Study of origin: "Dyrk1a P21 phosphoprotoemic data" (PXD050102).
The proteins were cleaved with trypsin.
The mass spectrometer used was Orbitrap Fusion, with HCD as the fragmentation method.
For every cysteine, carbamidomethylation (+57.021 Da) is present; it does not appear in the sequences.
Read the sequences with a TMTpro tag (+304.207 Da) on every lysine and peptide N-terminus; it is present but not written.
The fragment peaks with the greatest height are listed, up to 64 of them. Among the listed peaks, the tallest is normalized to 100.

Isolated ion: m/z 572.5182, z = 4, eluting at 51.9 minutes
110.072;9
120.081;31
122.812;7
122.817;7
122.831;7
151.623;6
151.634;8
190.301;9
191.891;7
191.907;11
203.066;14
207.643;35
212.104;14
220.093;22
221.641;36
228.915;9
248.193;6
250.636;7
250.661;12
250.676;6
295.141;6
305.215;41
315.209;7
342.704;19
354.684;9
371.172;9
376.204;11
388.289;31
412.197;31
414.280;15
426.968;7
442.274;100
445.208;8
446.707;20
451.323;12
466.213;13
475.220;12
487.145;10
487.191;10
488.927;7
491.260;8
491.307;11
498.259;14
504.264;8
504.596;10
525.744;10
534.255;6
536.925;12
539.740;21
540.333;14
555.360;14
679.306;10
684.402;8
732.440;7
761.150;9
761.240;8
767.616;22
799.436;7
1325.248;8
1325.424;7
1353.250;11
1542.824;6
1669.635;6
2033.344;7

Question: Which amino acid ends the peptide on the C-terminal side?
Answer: It is lysine (K).

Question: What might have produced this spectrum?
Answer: HLEDS[Phospho]LEDY[Phospho]NRK [strong, 95%]

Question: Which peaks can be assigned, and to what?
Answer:
| m/z | ion |
|---|---|
| 110.072 | immonium H |
| 221.641 | b1++ |
| 305.215 | intact tag |
| 342.704 | b3++ |
| 414.280 | a1 |
| 442.274 | b1 |
| 451.323 | y1 |
| 555.360 | b2 |
| 684.402 | b3 |
| 799.436 | b4 |